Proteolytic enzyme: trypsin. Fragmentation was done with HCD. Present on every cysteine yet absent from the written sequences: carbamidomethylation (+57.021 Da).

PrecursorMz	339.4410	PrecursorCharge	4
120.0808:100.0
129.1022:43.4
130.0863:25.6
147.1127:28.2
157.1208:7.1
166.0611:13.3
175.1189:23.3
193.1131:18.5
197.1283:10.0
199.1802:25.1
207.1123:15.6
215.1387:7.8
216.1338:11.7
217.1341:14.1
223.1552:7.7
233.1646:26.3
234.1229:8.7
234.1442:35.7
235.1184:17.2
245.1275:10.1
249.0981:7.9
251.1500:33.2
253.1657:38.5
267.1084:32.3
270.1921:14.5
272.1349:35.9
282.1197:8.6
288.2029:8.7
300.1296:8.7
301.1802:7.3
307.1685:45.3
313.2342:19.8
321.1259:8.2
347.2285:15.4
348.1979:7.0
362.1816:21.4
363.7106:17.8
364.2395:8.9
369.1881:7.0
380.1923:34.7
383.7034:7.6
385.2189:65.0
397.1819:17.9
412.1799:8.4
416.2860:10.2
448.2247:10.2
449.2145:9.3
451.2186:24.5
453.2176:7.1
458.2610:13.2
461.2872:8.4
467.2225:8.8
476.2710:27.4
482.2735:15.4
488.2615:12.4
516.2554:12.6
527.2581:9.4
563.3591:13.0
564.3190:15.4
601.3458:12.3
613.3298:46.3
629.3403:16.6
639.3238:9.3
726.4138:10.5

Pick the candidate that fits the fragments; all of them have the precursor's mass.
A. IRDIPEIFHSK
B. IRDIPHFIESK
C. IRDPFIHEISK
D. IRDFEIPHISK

Pick C, IRDPFIHEISK. b and y ions matched in the spectrum: 5 for A, 6 for B, 13 for C and 6 for D.

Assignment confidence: very high, 99%
Assignments:
ion	m/z
imm F	120.0808
y1-H2O	129.1022
y1-NH3	130.0863
y1	147.1127
b3^2	193.1131
y2-H2O	216.1338
int PF-CO	217.1341
int IH-CO	223.1552
y2	234.1442
int PF	245.1275
int HE-H2O	249.0981
int IH	251.1500
b2-NH3	253.1657
int HE	267.1084
b2	270.1921
int RD	272.1349
y5^2	307.1685
y3	347.2285
int IHE-H2O	362.1816
y6^2	363.7106
int RDP	369.1881
int IHE	380.1923
b3	385.2189
y4-H2O	458.2610
int HEIS	467.2225
y4	476.2710
b4	482.2735
int RDPF	516.2554
int FIHE	527.2581
a5	601.3458
y5	613.3298
b5	629.3403
y6	726.4138